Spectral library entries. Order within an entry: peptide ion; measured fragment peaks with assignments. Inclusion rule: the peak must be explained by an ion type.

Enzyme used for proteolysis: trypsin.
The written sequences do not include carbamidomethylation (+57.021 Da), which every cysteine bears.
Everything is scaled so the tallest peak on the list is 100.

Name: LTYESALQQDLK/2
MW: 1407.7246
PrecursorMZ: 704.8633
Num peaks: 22
130.092 10 y1-NH3+
136.080 100 immonium Y
187.148 24 a2+
197.133 23 b2-H2O+
215.145 15 b2+
260.195 14 y2+
313.193 13 int(ALQ)
360.195 12 b3-H2O+
372.158 15 int(QQD)
375.228 18 y3+
400.219 12 int(SALQ)
451.192 12 int(YESA)
486.251 18 y4-NH3+
503.281 24 y4+
613.339 8 y5-H2O+
614.305 19 y5-NH3+
631.350 10 y5+
744.439 10 y6+
815.458 14 y7+
902.518 19 y8+
1031.550 17 y9+
1194.623 10 y10+
P(correct): 99%

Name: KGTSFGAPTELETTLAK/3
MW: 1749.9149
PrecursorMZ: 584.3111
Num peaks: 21
218.154 26 y2+
287.175 7 b3+
292.132 7 int(SFG)
331.233 11 y3+
356.193 7 b4-H2O+
432.279 13 y4+
503.247 7 b5-H2O+
533.332 13 y5+
560.288 7 b6-H2O+
578.299 8 b6+
631.310 18 b7-H2O+
644.353 8 y6-H2O+
649.316 100 b7+
662.384 12 y6+
775.455 7 y7+
829.416 13 b9-H2O+
886.492 7 y8-H2O+
904.487 12 y8+
958.465 7 b10-H2O+
976.463 9 b10+
1005.531 10 y9+
P(correct): 99%